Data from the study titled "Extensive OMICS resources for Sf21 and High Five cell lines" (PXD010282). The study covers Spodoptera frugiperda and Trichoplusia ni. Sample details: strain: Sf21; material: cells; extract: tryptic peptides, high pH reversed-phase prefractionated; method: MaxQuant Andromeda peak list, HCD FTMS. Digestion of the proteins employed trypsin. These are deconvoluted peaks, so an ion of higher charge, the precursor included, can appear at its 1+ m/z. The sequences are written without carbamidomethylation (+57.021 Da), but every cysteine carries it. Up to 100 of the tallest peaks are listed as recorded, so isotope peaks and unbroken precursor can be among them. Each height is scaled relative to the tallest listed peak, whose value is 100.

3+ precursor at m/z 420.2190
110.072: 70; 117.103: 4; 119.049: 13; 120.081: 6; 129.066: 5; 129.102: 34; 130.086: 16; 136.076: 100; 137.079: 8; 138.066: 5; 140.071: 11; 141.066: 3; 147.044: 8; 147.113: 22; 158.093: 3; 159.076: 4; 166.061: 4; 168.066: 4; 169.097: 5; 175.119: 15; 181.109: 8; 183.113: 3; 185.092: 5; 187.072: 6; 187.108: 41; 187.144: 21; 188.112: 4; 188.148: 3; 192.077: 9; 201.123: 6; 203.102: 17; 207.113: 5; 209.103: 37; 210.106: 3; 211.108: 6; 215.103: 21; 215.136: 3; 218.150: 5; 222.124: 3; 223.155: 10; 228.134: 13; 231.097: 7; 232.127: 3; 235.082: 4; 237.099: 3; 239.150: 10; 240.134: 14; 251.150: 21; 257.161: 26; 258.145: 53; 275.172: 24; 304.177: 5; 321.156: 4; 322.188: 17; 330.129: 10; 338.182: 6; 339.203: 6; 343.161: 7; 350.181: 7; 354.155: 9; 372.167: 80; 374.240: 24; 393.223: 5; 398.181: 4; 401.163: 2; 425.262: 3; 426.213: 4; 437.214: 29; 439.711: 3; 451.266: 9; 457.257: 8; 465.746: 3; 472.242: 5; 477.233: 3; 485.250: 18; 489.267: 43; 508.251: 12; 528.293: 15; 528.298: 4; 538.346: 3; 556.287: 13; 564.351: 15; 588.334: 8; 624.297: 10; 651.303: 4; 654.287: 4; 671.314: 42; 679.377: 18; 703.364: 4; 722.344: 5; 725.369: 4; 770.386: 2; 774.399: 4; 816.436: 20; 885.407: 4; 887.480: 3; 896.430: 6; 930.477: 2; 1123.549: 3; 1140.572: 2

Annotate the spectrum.
147.113 is y1 +K | 275.172 is y2 +Q | 374.240 is y3 +V | 489.267 is y4 +D | 588.334 is y5 +V | 703.364 is y6 +D | 774.399 is y7 +A | 887.480 is y8 +L | 372.167 is b3 +YAH | 485.250 is b4 +L | 556.287 is b5 +A | 671.314 is b6 +D | 770.386 is b7 +V | 885.407 is b8 +D | 129.102 is y1-H2O | 130.086 is y1-NH3 | 257.161 is y2-H2O | 258.145 is y2-NH3 | 472.242 is y4-NH3 | 354.155 is b3-H2O | 207.113 is a2 | 457.257 is a4 | 528.293 is a5 | 159.076 is int(AD-CO) | 181.109 is int(AH-CO) | 187.072 is int(AD) | 187.108 is int(DV-CO) | 209.103 is int(AH) | 215.103 is int(DV) | 223.155 is int(HL-CO) | 228.134 is int(VQ) | 251.150 is int(HL) | 322.188 is int(AHL) | 330.129 is int(DVD) | 343.161 is int(DVQ) | 393.223 is int(AHLA) | 437.214 is int(HLAD) | 110.072 is H immonium | 136.076 is Y immonium | 137.079 is Y immonium M+1 | 188.112 is int(DV-CO) M+1 | 210.106 is int(AH) M+1

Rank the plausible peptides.
YAHLADVDVQK - 99%

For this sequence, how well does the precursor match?
theoretical_mz=420.2191; error=-0.1 ppm.